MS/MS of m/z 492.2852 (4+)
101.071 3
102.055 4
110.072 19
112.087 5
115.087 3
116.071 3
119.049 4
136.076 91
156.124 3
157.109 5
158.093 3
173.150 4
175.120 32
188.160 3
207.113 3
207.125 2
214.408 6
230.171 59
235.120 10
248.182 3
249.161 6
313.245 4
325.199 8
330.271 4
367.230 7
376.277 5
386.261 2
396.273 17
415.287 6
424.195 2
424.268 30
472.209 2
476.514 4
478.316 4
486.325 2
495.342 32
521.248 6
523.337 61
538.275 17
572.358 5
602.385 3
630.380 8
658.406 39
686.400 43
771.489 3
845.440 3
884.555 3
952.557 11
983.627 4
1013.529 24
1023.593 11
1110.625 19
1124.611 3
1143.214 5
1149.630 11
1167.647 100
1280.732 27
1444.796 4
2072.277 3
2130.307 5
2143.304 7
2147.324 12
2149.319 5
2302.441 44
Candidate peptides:
1) RPAVVYIGSAGK(+229.16)PHER - very strong, 99%
Mods: a TMT 6/10/11-plex tag on K12; Formula: C85[13C]4H145N26[15N]O23; Calculated monoisotopic mass: 1965.1111 Da; Error: +0.3 ppm; Intensity explained: 76%; Cleavages seen: 10 of 15; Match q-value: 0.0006; Source protein: Probable ATP-dependent RNA helicase DDX23 (DDX23, Q9BUQ8); Taxon: Homo sapiens; Residues the ladder does not order: R1-A3, G11-K12, P13-E15
Fragment matches:
101.071 3 none
102.055 4 Imm-E
110.072 19 Imm-H
112.087 5 Imm-R-NH3
115.087 3 none
116.071 3 none
119.049 4 none
136.076 91 Imm-Y
156.124 3 none
157.109 5 y1-H2O
158.093 3 y1-NH3
173.150 4 none
175.120 32 y1
188.160 3 none
207.113 3 none
207.125 2 int. PH-CO
214.408 6 none
230.171 59 cleaved tag
235.120 10 int. PH
248.182 3 none
249.161 6 none
313.245 4 none
325.199 8 b3
330.271 4 none
367.230 7 none
376.277 5 none
386.261 2 none
396.273 17 a4
415.287 6 int. GK(+229.16)
424.195 2 y3-NH3
424.268 30 b4
472.209 2 none
476.514 4 none
478.316 4 none
486.325 2 int. AGK(+229.16)
495.342 32 a5
521.248 6 y4-NH3
523.337 61 b5
538.275 17 y4
572.358 5 none
602.385 3 none
630.380 8 none
658.406 39 a6
686.400 43 b6
771.489 3 none
845.440 3 none
884.555 3 none
952.557 11 y6
983.627 4 none
1013.529 24 none
1023.593 11 y7
1110.625 19 y8
1124.611 3 none
1143.214 5 none
1149.630 11 y9-H2O
1167.647 100 y9
1280.732 27 y10
1444.796 4 none
2072.277 3 none
2130.307 5 none
2143.304 7 none
2147.324 12 none
2149.319 5 none
2302.441 44 none

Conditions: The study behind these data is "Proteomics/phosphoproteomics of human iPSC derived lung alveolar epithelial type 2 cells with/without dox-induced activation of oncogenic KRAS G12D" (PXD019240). The sample was obtained from Homo sapiens. Recorded for this sample: strain: iPSC line with NKX2-1 GFP and SFTPC tdTomato reporters; material: iPSC-derived alveolar epithelial type 2 cells; genotype: doxycycline-inducible KRAS G12D in AAVS1; extract: whole proteome; tmt mix: doxycycline vs vehicle. Protease used: trypsin. Data acquired on Q Exactive HF-X. Multiply charged fragments may be listed at their singly charged m/z, since the data were charge-deconvoluted.